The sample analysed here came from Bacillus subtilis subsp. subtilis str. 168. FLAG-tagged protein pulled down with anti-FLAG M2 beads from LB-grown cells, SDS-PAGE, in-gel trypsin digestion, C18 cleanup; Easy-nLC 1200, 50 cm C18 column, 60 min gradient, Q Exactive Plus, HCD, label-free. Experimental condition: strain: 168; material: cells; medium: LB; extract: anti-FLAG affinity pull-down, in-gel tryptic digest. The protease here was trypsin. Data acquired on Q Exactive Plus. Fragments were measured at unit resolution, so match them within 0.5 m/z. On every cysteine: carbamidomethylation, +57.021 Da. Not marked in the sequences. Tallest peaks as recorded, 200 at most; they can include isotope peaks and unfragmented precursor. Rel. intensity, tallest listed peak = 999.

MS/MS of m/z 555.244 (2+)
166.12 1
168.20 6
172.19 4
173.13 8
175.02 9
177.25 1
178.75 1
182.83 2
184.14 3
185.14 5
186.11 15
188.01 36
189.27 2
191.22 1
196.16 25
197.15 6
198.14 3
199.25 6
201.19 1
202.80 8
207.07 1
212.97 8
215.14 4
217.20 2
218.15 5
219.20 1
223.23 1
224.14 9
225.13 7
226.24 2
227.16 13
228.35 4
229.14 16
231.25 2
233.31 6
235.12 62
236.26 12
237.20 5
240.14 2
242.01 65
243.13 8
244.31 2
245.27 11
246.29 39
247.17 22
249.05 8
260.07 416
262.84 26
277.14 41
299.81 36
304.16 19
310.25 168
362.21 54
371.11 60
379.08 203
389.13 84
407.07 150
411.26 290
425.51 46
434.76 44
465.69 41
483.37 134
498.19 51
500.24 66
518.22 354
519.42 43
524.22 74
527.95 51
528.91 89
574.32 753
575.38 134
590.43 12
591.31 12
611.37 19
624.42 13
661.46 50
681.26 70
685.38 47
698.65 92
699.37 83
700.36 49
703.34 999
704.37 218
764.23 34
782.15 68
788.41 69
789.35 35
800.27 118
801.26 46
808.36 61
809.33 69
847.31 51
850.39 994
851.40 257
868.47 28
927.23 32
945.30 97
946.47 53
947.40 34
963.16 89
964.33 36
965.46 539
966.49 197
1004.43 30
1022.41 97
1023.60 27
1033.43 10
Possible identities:
* SGDFEYTYK, probability 99%
Modified residues: none; Chemical formula: C51H68N10O18; Theoretical neutral mass: 1108.4713 Da; Matched intensity: 75%; Cleavages seen: 7 of 8; From protein: Methyl-accepting chemotaxis protein TlpA (tlpA, P39216); Species: Bacillus subtilis; Neutral mass: 1108.473 Da; Order not fixed by the main ion series: Y8-K9
Peaks accounted for: 242.01 (b3-H2O), 260.07 (b3), 310.25 (y2), 389.13 (b4-H2O), 407.07 (b4), 411.26 (y3), 483.37 (y7^2), 518.22 (b5-H2O), 574.32 (y4), 575.38 (y4+i), 681.26 (b6-H2O), 685.38 (y5-H2O), 699.37 (b6), 700.36 (b6+i), 703.34 (y5), 704.37 (y5+i), 800.27 (b7), 801.26 (b7+i), 850.39 (y6), 851.40 (y6+i), 945.30 (b8-H2O), 946.47 (b8-H2O+i), 965.46 (y7), 966.49 (y7+i), 1004.43 (y8-H2O), 1022.41 (y8), 1023.60 (y8+i)